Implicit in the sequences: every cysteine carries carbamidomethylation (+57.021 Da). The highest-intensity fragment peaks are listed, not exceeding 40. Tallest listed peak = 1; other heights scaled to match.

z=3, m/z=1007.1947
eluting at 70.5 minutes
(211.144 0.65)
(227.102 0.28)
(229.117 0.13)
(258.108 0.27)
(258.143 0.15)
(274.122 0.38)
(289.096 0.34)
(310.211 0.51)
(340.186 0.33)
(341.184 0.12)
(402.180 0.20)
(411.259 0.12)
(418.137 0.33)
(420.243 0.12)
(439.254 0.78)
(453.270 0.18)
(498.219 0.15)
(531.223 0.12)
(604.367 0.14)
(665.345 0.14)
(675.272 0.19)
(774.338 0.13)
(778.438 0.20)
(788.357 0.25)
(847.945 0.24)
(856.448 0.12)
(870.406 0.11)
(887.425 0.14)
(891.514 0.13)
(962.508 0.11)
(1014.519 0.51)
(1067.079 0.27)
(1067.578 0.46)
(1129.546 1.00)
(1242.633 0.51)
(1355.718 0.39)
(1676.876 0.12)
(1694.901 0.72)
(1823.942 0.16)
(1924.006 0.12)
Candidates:
1. ICQESGLVPIVEPEILIDGTHDLATTAK	0.99
Molecular formula: C132H219N33O45S
Monoisotopic mass: 3018.5584 Da
Error: +1.3 ppm
Intensity explained: 89%
Cleavages seen: 15 of 27
Taxon: Phaeodactylum tricornutum
Precursor neutral mass: 3018.562 Da
Explained peaks:
(211.144 0.65) <int PI>
(227.102 0.28) <int EP>
(229.117 0.13) <int VE>
(258.108 0.27) <int QE>
(258.143 0.15) <int SGL>
(274.122 0.38) <b2>
(289.096 0.34) <int CQ>
(310.211 0.51) <int LVP>
(340.186 0.33) <int PEI>
(341.184 0.12) <?>
(402.180 0.20) <b3>
(411.259 0.12) <?>
(418.137 0.33) <int CQE>
(420.243 0.12) <y4>
(439.254 0.78) <int PIVE>
(453.270 0.18) <int PEIL>
(498.219 0.15) <?>
(531.223 0.12) <b4>
(604.367 0.14) <y6>
(665.345 0.14) <?>
(675.272 0.19) <b6>
(774.338 0.13) <?>
(778.438 0.20) <?>
(788.357 0.25) <b7>
(847.945 0.24) <y16^2>
(856.448 0.12) <y8>
(870.406 0.11) <b8-NH3>
(887.425 0.14) <b8>
(891.514 0.13) <?>
(962.508 0.11) <?>
(1014.519 0.51) <y10>
(1067.079 0.27) <y20^2>
(1067.578 0.46) <y20^2 iso1>
(1129.546 1.00) <y11>
(1242.633 0.51) <y12>
(1355.718 0.39) <y13>
(1676.876 0.12) <y16-H2O>
(1694.901 0.72) <y16>
(1823.942 0.16) <y17>
(1924.006 0.12) <?>

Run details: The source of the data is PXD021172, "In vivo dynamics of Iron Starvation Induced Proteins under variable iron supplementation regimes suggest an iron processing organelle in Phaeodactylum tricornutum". The analysed material came from Phaeodactylum tricornutum. Sample details: material: cells. The peptides result from digestion with trypsin. MS instrument: Q Exactive Plus.